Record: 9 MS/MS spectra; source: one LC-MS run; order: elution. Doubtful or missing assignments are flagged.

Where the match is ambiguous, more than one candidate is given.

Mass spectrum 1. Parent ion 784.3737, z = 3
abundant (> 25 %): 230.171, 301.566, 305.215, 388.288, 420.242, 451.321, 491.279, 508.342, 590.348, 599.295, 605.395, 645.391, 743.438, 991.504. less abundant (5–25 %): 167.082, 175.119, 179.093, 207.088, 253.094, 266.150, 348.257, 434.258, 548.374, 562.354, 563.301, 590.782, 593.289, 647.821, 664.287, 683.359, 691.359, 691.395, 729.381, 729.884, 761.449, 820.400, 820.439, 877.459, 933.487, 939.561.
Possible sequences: {"(+304.21)-DAVTEGNHS(+79.97)PVSS(+79.97)PGK(+304.21) as its M+1 isotope": "85%", "(+304.21)-DAVTEGNHS(+79.97)PVS(+79.97)SPGK(+304.21) as its M+1 isotope": "15%"}
Chemical formula: C81[13C]14H156N22[15N]4O38P2; Bond coverage: 10 of 15; Protein: A-kinase anchor protein SPHKAP (Sphkap, Q6NSW3)
Annotation (top candidate): y3 (605.395); y1 (451.321); b1 (420.242); b3 (590.348); b7 (991.504); cleaved tag (305.215); b9-H3PO4++ (599.295); b2 (491.279); y2 (508.342); y5-H3PO4 (761.449); b6 (877.459); b5 (820.439); b4 (691.395); a3 (562.354); b10-H3PO4++ (647.821)

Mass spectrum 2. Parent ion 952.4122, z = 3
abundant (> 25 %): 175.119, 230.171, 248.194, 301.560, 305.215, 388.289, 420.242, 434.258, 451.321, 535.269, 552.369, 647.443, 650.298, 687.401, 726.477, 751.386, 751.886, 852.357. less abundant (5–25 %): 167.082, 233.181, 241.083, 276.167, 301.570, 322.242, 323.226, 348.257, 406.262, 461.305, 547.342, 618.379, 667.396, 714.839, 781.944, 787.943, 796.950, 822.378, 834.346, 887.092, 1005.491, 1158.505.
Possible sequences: {"(+304.21)-DDDSDVHS(+79.97)PRYSFS(+79.97)DDTK(+304.21) as its M+1 isotope": "40%", "(+304.21)-DDDSDVHS(+79.97)PRYS(+79.97)FSDDTK(+304.21) as its M+1 isotope": "30%", "(+304.21)-DDDSDVHSPRYS(+79.97)FS(+79.97)DDTK(+304.21) as its M+1 isotope": "10%", "(+304.21)-DDDSDVHSPRY(+79.97)SFS(+79.97)DDTK(+304.21) as its M+1 isotope": "5%"}
Annotation (top candidate): y1 (451.321); b5 (852.357); cleaved tag (305.215); y2 (552.369); y10-H3PO4++ isotope (751.886); b3 (650.298); b1 (420.242); y10-H3PO4++ (751.386); b2 (535.269); y3 (667.396); b5-H2O (834.346)

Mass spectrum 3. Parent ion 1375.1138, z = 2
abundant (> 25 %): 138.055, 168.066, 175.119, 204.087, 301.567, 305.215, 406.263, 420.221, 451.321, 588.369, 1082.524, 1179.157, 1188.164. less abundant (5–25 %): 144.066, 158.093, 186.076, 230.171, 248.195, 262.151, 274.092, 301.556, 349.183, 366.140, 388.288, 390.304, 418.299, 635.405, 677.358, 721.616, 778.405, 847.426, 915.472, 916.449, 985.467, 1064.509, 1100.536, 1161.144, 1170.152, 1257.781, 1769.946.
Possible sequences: {"(+304.21)-TLS(+79.97)PAK(+304.21)S(+79.97)PSS(+79.97)S(+79.97)TGSIASSR": "55%", "(+304.21)-TLS(+79.97)PAK(+304.21)S(+79.97)PS(+79.97)SS(+79.97)TGSIASSR": "20%", "(+304.21)-TLS(+79.97)PAK(+304.21)SPS(+79.97)S(+79.97)S(+79.97)TGSIASSR": "15%"}
Protein: Disintegrin and metalloproteinase domain-containing protein 22 (Adam22, Q9R1V6)
Annotation (top candidate): b3-H3PO4 (588.369); b1 (406.263); cleaved tag (305.215); y1 (175.119); y4 (420.221); y7 (677.358); y9-H3PO4 (847.426); y8 (778.405); y3 (349.183); y1-NH3 (158.093); y2 (262.151)

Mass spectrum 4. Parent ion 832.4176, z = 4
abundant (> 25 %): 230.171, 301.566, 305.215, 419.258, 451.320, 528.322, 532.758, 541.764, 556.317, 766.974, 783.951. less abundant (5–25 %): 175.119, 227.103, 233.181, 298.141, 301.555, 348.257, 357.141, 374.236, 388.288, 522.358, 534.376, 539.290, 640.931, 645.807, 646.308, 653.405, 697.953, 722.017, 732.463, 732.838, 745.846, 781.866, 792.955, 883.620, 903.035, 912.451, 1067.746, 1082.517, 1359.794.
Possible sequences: {"(+304.21)-NHPGSDTS(+79.97)PEAEASS(+79.97)GGGGVALK(+304.21)K(+304.21) as its M+1 isotope": "65%", "(+304.21)-NHPGSDTS(+79.97)PEAEAS(+79.97)SGGGGVALK(+304.21)K(+304.21) as its M+1 isotope": "10%", "(+304.21)-NHPGSDT(+79.97)SPEAEASS(+79.97)GGGGVALK(+304.21)K(+304.21) as its M+1 isotope": "10%"}
Protein: Large neutral amino acids transporter small subunit 2 (Slc7a8, Q9QXW9)
Annotation (top candidate): b2 (556.317); y1 (451.320); a2 (528.322); b1 (419.258); b8-H3PO4++ (541.764); cleaved tag (305.215); PGSD internal (357.141); y10-H3PO4++ (732.463); b8-H3PO4 (1082.517); y4++ (534.376); b6 (912.451); y2 (883.620); PE internal (227.103); y7++ (640.931); PEA internal (298.141); y4 (1067.746); y9++ (697.953); b2-NH3 (539.290)

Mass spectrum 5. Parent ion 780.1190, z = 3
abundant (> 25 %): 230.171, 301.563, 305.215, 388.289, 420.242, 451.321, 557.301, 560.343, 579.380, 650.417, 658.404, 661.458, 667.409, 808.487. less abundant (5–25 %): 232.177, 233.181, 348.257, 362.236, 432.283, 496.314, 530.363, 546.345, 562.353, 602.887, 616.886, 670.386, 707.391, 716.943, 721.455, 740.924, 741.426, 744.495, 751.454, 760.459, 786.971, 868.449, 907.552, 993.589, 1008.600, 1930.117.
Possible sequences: {"(+304.21)-GK(+304.21)S(+79.97)QQLTVSAAQK(+304.21)": "99%"}
Chemical formula: C80[13C]21H176N21[15N]6O32P; Precursor error: +4.8 ppm; Bond coverage: 8 of 12; Protein: Ras/Rap GTPase-activating protein SynGAP (Syngap1, F6SEU4)
Annotation: y1 (451.321); y5 (808.487); cleaved tag (305.215); b5-H3PO4++ (560.343); y3 (650.417); b7-H3PO4++ (667.409); y2 (579.380); b6-H3PO4++ (616.886); y4 (721.455); y2-NH3 (562.353); b3-H3PO4++ (432.283); b4-H3PO4++ (496.314); b9-H3PO4++ (760.459); b8-H3PO4++ (716.943); y7 (1008.600); y6 (907.552); b1 (362.236); b7-H2O++ (707.391)

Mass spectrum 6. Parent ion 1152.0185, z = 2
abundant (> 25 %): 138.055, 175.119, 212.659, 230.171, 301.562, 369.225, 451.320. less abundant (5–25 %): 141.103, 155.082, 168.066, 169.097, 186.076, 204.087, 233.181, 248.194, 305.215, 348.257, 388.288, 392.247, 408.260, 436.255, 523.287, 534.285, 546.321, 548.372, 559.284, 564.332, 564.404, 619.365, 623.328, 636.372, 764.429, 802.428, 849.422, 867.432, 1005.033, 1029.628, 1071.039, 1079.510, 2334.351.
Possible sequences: {"(+304.21)-MSLQVM(+15.99)DTEPEGQS(+79.97)PPR as its M+1 isotope": "80%"}
Annotation: y3 (369.225); y1 (175.119); cleaved tag (305.215); b4 (764.429); b2 (523.287); b1 (436.255); y10-H3PO4 (1079.510); y8-H3PO4 (849.422); b3 (636.372); y6-H3PO4 (623.328); a1 (408.260)

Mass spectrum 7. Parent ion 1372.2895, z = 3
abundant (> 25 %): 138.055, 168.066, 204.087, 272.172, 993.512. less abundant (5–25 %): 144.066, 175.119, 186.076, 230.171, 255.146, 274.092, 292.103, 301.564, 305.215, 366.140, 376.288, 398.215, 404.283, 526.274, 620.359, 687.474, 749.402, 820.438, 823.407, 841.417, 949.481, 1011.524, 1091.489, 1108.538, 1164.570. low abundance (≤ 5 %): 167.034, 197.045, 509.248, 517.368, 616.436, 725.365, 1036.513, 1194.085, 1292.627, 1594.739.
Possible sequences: {"(+304.21)-VSEEAESQQWDTSK(+304.21)GDQVS(+79.97)QNGLPAEQGS(+79.97)PR as its M+2 isotope": "35%", "(+304.21)-VSEEAESQQWDTS(+79.97)K(+304.21)GDQVSQNGLPAEQGS(+79.97)PR as its M+2 isotope": "30%", "(+304.21)-VSEEAESQQWDT(+79.97)SK(+304.21)GDQVSQNGLPAEQGS(+79.97)PR as its M+2 isotope": "25%"}
Protein: Spectrin beta chain, non-erythrocytic 1 (Sptbn1, Q62261)
Annotation (top candidate): y10-H3PO4 (993.512); y2 (272.172); b1 (404.283); y1 (175.119); y8-H3PO4 (823.407); cleaved tag (305.215); a1 (376.288); b4 (749.402); b5 (820.438); y5-H3PO4 (526.274); y4-H3PO4 (398.215); b6 (949.481); b3 (620.359); b8 (1164.570); y2-NH3 (255.146); y10 (1091.489); b9 (1292.627); b7 (1036.513)

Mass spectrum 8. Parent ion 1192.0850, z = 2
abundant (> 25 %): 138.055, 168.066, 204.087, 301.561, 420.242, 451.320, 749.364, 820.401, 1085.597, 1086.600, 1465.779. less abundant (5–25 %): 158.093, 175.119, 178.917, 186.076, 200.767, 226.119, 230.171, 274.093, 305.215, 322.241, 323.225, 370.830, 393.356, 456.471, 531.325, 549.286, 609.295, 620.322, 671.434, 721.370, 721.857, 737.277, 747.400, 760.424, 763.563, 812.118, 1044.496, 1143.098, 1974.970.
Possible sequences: {"(+304.21)-DEAEAPAAGT(+79.97)PQLSEVSLGR as its M+1 isotope": "90%"}
Chemical formula: C91[13C]7H162N25[15N]2O39P; Bond coverage: 9 of 19; Protein: Membrane-associated phosphatidylinositol transfer protein 3 (Pitpnm3, Q3UHE1)
Annotation: b4 (749.364); y10 isotope (1086.600); y10 (1085.597); b1 (420.242); b5 (820.401); cleaved tag (305.215); y5 (531.325); b2 (549.286); b3 (620.322); y1 (175.119); y7 (747.400); a4 (721.370); y1-NH3 (158.093)

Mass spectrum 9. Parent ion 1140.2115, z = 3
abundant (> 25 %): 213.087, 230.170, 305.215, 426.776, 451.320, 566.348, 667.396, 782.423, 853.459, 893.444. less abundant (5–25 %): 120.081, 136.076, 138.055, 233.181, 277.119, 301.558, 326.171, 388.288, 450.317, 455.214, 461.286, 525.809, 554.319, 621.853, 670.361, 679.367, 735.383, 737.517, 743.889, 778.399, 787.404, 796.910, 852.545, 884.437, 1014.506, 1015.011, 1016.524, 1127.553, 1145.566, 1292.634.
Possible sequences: {"(+304.21)-K(+304.21)DS(+79.97)EGYSESPDLEFEYADTDK(+304.21) as its M+1 isotope": "99%"}
Chemical formula: C128[13C]21H225N26[15N]6O56P; Bond coverage: 10 of 20; Protein: Striatin-interacting protein 1 (Strip1, Q8C079)
Annotation: y1 (451.320); y3 (667.396); y4 (782.423); y5 (853.459); PD internal (213.087); b11-H3PO4++ (893.444); cleaved tag (305.215); b2++ (426.776); y2 (566.348); b9-H3PO4++ (787.404); y6 (1016.524); b2 (852.545); b1 (737.517); PDL internal (326.171); b8-H3PO4++ (743.889); PDLE internal (455.214); b4-H3PO4++ (525.809); b7-H3PO4++ (679.367); b3-H3PO4++ (461.286); EF internal (277.119); y8 (1292.634); y7 (1145.566); b13-H3PO4++ isotope (1015.011); imm(F) (120.081); imm(Y) (136.076); b5-H3PO4++ (554.319); y7-H2O (1127.553); b13-H3PO4++ (1014.506)

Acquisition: Sample origin: Mus musculus. Brains lysed, digested, labeled with 16 TMT tags and pooled; basic pH RP fractionation, 95% phosphopeptide enrichment and 5% whole proteome; nano-LC 2.5 h (proteome) or 4 h (phospho) gradient on Q Exactive HF. The sample: material: brain. The protein sample was treated with trypsin for digestion. The fragmentation method was HCD, and the measurements were made on Q Exactive HF.